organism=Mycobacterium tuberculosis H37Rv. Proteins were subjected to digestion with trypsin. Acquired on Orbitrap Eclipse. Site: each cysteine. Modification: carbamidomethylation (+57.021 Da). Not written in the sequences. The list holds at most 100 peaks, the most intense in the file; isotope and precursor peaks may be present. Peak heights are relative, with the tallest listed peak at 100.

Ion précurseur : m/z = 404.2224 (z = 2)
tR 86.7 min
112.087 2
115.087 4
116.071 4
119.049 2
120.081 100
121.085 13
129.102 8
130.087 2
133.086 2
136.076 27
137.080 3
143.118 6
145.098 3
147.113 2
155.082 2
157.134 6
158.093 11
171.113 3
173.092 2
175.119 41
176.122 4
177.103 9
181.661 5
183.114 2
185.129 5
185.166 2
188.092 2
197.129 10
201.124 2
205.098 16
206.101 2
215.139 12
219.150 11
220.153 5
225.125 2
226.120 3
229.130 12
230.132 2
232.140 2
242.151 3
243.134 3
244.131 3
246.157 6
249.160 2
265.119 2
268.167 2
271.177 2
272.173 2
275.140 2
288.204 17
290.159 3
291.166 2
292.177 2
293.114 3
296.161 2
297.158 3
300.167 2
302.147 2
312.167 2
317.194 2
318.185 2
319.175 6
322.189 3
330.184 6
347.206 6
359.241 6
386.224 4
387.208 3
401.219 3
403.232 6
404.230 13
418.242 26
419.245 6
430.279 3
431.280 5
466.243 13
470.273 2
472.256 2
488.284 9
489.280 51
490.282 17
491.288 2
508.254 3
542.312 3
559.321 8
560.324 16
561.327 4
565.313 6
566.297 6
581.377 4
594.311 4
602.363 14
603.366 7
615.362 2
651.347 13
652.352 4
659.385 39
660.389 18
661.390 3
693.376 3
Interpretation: ELVFSGR [95%]
Formula: C36H58N10O11 | Theoretical neutral mass: 806.4287 Da | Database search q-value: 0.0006 | Protein: Probable enoyl-CoA hydratase EchA17 (echA17, P9WNN3) | Location: 169-175 | Protein's organism: Mycobacterium tuberculosis | Residues whose order the peaks leave open: E1-L2
Annotation: immonium F (120.081), b4 (489.280), y1 (175.119), b4 isotope (490.282), immonium F isotope (121.085), y4 (466.243), a2 (215.139), y1-NH3 (158.093), y5 (565.313), y3 (319.175), y1 isotope (176.122), b2 (243.134), b2-H2O (225.125), y2 (232.140), b4 2nd isotope (491.288), immonium R-NH3 (112.087), y3-NH3 (302.147)
Probable co-eluting peptide: FGLAATAR [z=2] - b2 (205.098), y2 (246.157), b3 (318.185), y3 (347.206), y4 (418.242), y6 (602.363), y7 (659.385)